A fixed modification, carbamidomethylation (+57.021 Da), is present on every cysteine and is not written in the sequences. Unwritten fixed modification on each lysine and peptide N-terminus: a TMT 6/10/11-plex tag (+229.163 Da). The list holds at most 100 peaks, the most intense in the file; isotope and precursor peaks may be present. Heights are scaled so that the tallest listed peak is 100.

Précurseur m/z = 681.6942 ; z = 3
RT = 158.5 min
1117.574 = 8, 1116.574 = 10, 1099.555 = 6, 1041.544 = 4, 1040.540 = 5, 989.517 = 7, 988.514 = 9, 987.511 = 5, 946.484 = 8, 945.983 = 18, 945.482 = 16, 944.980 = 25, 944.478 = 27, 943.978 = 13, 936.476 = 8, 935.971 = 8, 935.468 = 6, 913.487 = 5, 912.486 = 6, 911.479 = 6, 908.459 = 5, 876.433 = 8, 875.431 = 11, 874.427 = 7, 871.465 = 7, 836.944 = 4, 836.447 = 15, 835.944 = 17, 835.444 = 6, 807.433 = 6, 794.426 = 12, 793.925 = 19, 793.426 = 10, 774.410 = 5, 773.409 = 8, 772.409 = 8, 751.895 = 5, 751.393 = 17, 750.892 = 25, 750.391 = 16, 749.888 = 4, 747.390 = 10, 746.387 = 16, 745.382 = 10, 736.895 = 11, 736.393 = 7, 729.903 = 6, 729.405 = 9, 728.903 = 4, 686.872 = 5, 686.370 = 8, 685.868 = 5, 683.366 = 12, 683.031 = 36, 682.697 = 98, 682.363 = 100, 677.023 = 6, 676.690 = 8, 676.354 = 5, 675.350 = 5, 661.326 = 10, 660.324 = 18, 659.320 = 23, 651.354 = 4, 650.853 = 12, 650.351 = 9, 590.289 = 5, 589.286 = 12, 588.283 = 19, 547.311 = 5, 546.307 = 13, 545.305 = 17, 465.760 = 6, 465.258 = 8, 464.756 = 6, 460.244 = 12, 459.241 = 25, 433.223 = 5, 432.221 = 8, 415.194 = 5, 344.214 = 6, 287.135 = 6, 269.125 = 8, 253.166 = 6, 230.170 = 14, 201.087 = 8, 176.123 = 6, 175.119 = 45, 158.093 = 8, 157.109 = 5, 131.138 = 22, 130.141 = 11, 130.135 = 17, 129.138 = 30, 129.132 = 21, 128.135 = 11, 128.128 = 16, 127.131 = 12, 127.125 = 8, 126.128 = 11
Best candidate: NDEALRQLEAELGAER - very high, 99%
PTMs: only the fixed ones
Calculated mass: 2042.0595 Da
Error: +0.6 ppm
Matched intensity: 37%
Bonds covered: 12 of 15
Measured neutral mass: 2042.061 Da
Fragment ions:
- y1, 175.119
- reporter, 129.138
- b2, 459.241
- b4, 659.320
- reporter, 131.138
- reporter, 129.132
- b3, 588.283
- b4 M+1, 660.324
- reporter, 130.135
- y5, 545.305
- reporter, 128.128
- intact tag, 230.170
- b3 M+1, 589.286
- b2 M+1, 460.244
- reporter, 127.131
- reporter, 128.135
- reporter, 126.128
- reporter, 130.141
- y7, 745.382
- b4 M+2, 661.326
- y4, 432.221
- y1-NH3, 158.093
- b5, 772.409
- reporter, 127.125
- y8, 874.427
- b6-NH3 M+1, 912.486
- b6-NH3, 911.479
- y1 M+1, 176.123
- y2-NH3, 287.135
- b6++, 464.756
- b1, 344.214
- y9, 987.511
- b3 M+2, 590.289
- b6-NH3 M+2, 913.487
- y4-NH3, 415.194
- y1-H2O, 157.109
- y4 M+1, 433.223
- b11++, 749.888

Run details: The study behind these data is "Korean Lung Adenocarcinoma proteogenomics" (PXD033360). The biological source of the sample is Homo sapiens. Conditions of this sample: material: lung tissue; clinical group: never-smoker lung adenocarcinoma without EGFR or ALK alteration; extract: tryptic peptides, high-pH reversed-phase fraction, global proteome; fraction: 18. The peptides result from digestion with trypsin. Tandem mass spectra were obtained on Q Exactive by means of HCD fragmentation.